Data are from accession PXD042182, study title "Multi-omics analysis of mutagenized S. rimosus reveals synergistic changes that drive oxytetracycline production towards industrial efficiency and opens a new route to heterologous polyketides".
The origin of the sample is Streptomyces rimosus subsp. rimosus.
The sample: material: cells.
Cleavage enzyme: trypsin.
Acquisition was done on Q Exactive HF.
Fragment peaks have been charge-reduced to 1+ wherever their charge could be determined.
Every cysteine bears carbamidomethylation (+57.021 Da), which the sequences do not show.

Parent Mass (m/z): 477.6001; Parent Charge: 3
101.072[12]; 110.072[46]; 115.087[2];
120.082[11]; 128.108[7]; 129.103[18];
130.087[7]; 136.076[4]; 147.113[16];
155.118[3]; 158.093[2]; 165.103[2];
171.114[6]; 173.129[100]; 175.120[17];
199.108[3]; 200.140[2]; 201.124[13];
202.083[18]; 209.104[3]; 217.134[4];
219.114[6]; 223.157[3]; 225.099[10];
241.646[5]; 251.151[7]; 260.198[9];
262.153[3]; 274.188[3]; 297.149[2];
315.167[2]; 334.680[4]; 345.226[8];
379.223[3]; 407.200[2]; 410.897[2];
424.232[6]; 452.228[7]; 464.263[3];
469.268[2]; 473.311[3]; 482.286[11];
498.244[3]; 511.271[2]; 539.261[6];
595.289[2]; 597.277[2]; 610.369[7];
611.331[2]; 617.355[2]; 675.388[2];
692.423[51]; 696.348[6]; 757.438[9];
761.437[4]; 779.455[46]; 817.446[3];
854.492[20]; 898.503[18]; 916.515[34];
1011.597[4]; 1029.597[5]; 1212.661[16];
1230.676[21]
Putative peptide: TVSNLHSPLHAVR (99%)
Mods: none; Formula: C62H103N21O18; Explained intensity: 69%; Bonds covered: 9 of 12; Source protein: DUF885 domain-containing protein (SRIMR7_37235, A0ABY3ZEA7); Precursor neutral mass: 1429.778 Da
Ions assigned: 173.129 (a2); 692.423 (y6); 110.072 (H immonium); 779.455 (y7); 916.515 (y8); 1230.676 (y11); 202.083 (internal-SN); 898.503 (y8-H2O); 175.120 (y1); 1212.661 (y11-H2O); 201.124 (b2); 482.286 (y4); 225.099 (internal-HS); 345.226 (y3); 452.228 (internal-SNLH); 251.151 (internal-LH); 171.114 (internal-AV); 241.646 (y4 2+); 1029.597 (y9); 1011.597 (y9-H2O); 274.188 (y2); 223.157 (internal-LH-CO); 209.104 (internal-HA); 315.167 (internal-SNL); 158.093 (y1-NH3); 410.897 (y11 3+)